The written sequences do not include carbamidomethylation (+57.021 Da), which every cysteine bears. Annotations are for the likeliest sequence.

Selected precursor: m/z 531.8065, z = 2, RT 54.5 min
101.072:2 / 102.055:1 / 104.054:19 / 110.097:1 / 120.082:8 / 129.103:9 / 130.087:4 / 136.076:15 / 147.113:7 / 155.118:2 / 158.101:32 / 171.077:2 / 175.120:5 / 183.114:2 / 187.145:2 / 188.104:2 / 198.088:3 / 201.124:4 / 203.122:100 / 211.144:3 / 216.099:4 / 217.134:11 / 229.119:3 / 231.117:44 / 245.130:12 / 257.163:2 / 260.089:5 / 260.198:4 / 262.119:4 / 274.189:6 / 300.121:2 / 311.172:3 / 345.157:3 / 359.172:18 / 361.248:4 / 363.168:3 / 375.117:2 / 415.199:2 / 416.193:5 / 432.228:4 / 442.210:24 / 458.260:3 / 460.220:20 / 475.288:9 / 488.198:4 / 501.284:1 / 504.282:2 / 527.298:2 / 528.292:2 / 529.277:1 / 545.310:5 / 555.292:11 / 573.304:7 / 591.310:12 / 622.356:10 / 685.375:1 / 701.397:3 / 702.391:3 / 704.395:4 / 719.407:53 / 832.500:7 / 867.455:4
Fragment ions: 147.113: y1; 260.198: y2; 361.248: y3; 475.288: y4; 622.356: y5; 719.407: y6; 832.500: y7; 231.117: b2; 129.103: y1-H2O; 130.087: y1-NH3; 458.260: y4-NH3; 701.397: y6-H2O; 702.391: y6-NH3; 203.122: a2; 188.104: int NT-CO; 198.088: int NT-H2O; 211.144: int IP; 216.099: int NT; 217.134: int PF-CO; 245.130: int PF; 262.119: int FN; 345.157: int FNT-H2O; 359.172: int PFN; 363.168: int FNT; 460.220: int PFNT; 573.304: int PFNTI; 104.054: imm(M); 120.082: imm(F)
Possible peptides:
#1 MVIPFNTIK | firm, 99%
PTMs: none
Calculated monoisotopic mass: 1061.5943 Da
Mass error: +3.9 ppm
Intensity explained: 68%
Bond coverage: 7 of 8
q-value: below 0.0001
Measured neutral mass: 1061.598 Da

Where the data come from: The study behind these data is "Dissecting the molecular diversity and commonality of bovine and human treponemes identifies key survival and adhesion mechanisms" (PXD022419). Recorded for this sample: material: cell pellet. Cleavage enzyme: trypsin. Data acquired on Q Exactive.